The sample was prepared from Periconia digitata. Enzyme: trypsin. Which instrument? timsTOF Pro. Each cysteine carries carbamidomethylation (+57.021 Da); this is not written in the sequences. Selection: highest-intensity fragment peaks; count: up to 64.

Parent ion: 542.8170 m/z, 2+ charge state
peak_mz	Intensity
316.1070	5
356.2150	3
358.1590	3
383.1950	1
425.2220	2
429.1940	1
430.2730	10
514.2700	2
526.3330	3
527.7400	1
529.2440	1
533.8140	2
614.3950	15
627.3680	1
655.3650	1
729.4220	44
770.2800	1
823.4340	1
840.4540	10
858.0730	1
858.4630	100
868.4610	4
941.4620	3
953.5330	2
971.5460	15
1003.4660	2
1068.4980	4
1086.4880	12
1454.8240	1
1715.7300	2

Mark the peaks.
430.2730 = y4 | 614.3950 = y6 | 729.4220 = y7 | 858.4630 = y8 | 971.5460 = y9 | 356.2150 = b3 | 655.3650 = b6 | 526.3330 = y5-17 | 840.4540 = y8-18 | 953.5330 = y9-18 | 627.3680 = a6 | 533.8140 = precursor-18^2+ | 358.1590 = LED internal | 429.1940 = LEDA internal

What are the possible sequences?
LLEDALGVVR - 0.99

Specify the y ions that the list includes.
y4, y6, y7, y8 and y9.